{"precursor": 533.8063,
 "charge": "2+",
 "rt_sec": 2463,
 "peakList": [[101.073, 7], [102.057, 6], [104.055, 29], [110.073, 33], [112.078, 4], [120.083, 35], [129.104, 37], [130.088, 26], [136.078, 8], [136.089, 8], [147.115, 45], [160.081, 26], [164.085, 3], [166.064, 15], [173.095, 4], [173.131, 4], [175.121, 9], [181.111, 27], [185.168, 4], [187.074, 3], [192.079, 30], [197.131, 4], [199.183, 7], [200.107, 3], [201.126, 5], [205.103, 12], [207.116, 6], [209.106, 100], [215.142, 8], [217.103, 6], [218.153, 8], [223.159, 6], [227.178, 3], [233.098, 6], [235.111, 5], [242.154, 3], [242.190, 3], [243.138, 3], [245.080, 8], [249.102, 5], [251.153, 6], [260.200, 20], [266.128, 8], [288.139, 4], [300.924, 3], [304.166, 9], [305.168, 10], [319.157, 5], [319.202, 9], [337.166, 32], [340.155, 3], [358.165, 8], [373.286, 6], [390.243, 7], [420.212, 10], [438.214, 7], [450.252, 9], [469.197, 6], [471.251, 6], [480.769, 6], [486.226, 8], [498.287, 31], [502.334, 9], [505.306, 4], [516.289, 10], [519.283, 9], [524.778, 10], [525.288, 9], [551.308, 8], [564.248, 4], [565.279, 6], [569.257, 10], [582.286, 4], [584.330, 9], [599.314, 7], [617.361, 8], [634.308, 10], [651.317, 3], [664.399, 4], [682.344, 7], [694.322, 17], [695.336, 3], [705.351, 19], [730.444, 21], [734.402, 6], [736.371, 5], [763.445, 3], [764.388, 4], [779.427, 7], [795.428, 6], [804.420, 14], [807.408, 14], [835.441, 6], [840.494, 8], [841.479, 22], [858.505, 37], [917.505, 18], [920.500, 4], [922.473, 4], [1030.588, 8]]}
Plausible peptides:
1. AHQLDELLK, 0.99
Mods: none
Molecular formula: C47H79N13O15
Precursor error: +15.2 ppm
Explained intensity: 54%
Backbone bonds with an ion: 8 of 8
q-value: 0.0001
Taxon: Carnobacterium maltaromaticum
Observed mass: 1065.598 Da
Residues whose order the peaks leave open: none
Assignments: y1 = 147.115; y2 = 260.200; y3 = 373.286; y4 = 502.334; y5 = 617.361; y6 = 730.444; y7 = 858.505; y8++ = 498.287; b2 = 209.106; b3 = 337.166; b4 = 450.252; b5 = 565.279; b6 = 694.322; b7 = 807.408; b8 = 920.500; y1-H2O = 129.104; y1-NH3 = 130.088; y2-H2O = 242.190; y7-H2O = 840.494; y7-NH3 = 841.479; b3-H2O = 319.157; a2 = 181.111; prec-NH3++ = 525.288; int LL-CO = 199.183; int EL-CO = 215.142; int LL = 227.178; int QL = 242.154; int EL = 243.138; int DE = 245.080; int HQ = 266.128; int LDE-H2O = 340.155; int LDE = 358.165; int LDEL = 471.251; int QLDE = 486.226; immonium Q = 101.073; immonium E = 102.057; immonium H = 110.073
Likely co-fragmented peptide: MTAQHILVADEATAK, charge 3, m/z 533.62; its peaks: y2 = 218.153; b2 = 233.098; y3 = 319.202; y4 = 390.243; y5 = 519.283; b5 = 569.257; b6 = 682.344; y7 = 705.351; b7 = 795.428; y8 = 804.420; y9 = 917.505; y10 = 1030.588

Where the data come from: Recorded for this sample: material: bacterial cells; medium: meat simulation medium; time: exponential growth phase. Proteolytic enzyme: trypsin. Acquired on Q Exactive HF-X with HCD.